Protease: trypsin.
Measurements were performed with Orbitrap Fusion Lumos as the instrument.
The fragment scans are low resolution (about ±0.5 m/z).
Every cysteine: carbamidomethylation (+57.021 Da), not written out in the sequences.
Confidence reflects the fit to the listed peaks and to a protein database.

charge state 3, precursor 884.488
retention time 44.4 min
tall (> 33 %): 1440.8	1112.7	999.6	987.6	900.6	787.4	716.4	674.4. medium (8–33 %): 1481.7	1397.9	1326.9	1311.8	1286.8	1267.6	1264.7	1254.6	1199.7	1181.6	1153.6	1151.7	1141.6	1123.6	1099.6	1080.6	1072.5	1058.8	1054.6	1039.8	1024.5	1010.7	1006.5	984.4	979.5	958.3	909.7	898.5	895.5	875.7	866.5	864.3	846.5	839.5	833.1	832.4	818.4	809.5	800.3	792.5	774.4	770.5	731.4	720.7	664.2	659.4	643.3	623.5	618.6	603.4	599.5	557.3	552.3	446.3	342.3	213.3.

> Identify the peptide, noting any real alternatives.
VLEPIASESGASIADVIVLAGNVGIEK
How sure: almost certain, 99%

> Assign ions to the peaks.
y4 446.3, y6 659.4, y7 716.4, y8 787.4, y9 900.6, y10 999.6, y11 1112.7, y13 1326.9, y13^2 664.2, y14 1397.9, b2 213.3, b3 342.3, b5 552.3, b6 623.5, b8 839.5, b11 1054.6, b12 1141.6, b13 1254.6, b15 1440.8, b16^2 or y8-NH3 770.5

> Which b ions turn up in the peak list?
b2, b3, b5, b6, b8, b11, b12, b13 and b15.

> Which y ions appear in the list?
y4, y6, y7, y8, y9, y10, y11, y13 and y14.